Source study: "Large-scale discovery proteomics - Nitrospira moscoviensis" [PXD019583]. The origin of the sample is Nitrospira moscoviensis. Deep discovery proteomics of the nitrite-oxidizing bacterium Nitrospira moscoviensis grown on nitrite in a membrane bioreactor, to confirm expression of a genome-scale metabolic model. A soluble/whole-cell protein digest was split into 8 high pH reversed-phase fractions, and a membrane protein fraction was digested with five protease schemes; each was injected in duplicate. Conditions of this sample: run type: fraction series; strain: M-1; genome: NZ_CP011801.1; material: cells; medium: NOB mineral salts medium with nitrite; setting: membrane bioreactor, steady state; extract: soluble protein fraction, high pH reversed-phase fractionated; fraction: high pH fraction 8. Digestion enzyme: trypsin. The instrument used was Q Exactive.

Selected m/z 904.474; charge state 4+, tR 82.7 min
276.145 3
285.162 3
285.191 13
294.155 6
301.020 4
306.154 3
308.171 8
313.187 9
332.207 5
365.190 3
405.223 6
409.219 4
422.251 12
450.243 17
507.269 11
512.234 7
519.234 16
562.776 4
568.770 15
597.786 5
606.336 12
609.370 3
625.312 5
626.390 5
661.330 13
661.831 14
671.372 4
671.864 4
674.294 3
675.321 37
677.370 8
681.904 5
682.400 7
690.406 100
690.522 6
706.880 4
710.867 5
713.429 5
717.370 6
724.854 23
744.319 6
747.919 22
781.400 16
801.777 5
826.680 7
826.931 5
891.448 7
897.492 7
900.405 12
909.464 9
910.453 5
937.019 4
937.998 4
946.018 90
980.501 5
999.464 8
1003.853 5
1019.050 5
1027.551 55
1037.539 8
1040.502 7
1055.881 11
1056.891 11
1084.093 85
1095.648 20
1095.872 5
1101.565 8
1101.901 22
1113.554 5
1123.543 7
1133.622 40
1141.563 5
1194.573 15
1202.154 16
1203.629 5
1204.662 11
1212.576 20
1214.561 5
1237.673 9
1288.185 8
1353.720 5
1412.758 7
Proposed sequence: AAAVHGVATMMTAHVLYPALDDQRPATLSPAIIGR - 99%
PTMs: none
Chemical formula: C159H260N46O46S2
Matched intensity: 78%
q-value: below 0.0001
Peak labels: 690.406: y13 2+ | 946.018: y18 2+ | 1084.093: y20 2+ | 1027.551: y19 2+ | 1133.622: y21 2+ | 675.321: b14 2+ | 724.854: b15 2+ | 1101.901: y31 3+ isotope | 747.919: y14 2+ | 1212.576: b13 | 1095.648: y11 | 450.243: b5 | 1202.154: y22 2+ | 781.400: b16 2+ | 1194.573: b13-H2O | 285.191: a4 | 422.251: a5 | 606.336: b7 | 1055.881: y30 3+ | 507.269: b6 | 909.464: b10 | 1237.673: y23 2+ | 313.187: b4 | 1101.565: y31 3+ | 308.171: internal AVH | 1288.185: y24 2+ | 677.370: b8 | 891.448: b10-H2O | 512.234: internal PALDD | 1040.502: b11 | 682.400: y13-NH3 2+ isotope | 897.492: y17 2+ | 1123.543: b12-H2O | 294.155: internal VHG | 626.390: y6 | 1353.720: y25 2+ | 713.429: y7 | 597.786: b13-H2O 2+ | 1113.554: a12 | 681.904: y13-NH3 2+ | 1141.563: b12 | 1003.853: y28 3+ | 801.777: y22 3+ | 1019.050: y19-NH3 2+ | 937.019: y18-H2O 2+ | 409.219: internal TAHV | 365.190: internal AVHG | 609.370: y6-NH3